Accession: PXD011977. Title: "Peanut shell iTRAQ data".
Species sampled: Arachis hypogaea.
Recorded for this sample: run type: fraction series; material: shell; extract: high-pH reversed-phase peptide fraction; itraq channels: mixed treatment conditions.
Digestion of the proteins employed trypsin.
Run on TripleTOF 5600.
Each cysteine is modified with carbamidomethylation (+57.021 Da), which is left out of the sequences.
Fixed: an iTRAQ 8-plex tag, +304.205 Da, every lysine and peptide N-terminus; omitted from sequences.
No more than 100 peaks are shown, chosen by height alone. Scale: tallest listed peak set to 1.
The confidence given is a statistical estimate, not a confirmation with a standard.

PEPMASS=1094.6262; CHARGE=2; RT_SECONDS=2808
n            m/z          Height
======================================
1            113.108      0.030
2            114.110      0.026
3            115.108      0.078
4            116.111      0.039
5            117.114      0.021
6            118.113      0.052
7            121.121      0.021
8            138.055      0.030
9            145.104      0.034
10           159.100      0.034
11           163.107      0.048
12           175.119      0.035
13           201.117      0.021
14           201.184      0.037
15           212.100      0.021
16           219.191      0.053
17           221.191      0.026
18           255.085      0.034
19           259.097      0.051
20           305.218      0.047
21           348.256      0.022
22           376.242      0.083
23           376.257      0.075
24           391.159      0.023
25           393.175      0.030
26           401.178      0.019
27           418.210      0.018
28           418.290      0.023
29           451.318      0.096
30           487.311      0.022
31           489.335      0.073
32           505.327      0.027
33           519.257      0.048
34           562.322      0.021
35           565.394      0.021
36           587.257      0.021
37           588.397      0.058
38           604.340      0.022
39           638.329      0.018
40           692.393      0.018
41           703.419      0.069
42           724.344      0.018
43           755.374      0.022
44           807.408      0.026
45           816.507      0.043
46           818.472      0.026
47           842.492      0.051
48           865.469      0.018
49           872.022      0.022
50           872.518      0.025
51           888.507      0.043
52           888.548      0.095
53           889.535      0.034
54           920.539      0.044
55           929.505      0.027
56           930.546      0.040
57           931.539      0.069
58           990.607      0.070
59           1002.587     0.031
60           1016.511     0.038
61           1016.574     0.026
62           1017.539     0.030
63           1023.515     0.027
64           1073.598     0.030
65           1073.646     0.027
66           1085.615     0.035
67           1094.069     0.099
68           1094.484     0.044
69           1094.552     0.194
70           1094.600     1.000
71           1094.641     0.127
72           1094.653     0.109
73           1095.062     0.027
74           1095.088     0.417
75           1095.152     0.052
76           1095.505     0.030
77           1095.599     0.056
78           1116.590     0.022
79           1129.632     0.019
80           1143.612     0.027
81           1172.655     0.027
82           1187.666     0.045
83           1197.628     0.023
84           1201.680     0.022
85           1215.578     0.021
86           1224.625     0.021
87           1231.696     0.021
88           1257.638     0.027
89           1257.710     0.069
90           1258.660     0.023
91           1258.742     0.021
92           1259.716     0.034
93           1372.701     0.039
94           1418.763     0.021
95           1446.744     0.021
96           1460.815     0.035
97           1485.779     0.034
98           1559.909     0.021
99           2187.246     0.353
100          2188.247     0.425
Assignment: ALVDLDAAVSSPLLTNER, near certain
Modifications: only the fixed ones; Chemical formula: C88[13C]7H162N25[15N]O32; Monoisotopic mass: 2187.2054 Da; Precursor mass error: +14.8 ppm; Intensity explained: 17%; Bonds covered: 12 of 17; Stretches of unproven order: V9-S10, S11-L14, N16-E17
Assigned peaks: reporter = 115.108, b1 = 376.257, b2 = 489.335, b6 = 931.539, b4 = 703.419, b3 = 588.397, reporter = 118.113, y4 = 519.257, b5 = 816.507, reporter = 116.111, y13 = 1372.701, p-H2O^2+ = 1085.615, y1 = 175.119, b10 = 1259.716, y14 = 1485.779, b7 = 1002.587, b8 = 1073.598, reporter = 113.108, y8 = 929.505, reporter = 114.110, a1 = 348.256, reporter = 117.114, reporter = 121.121, y3-NH3 = 401.178, y3 = 418.210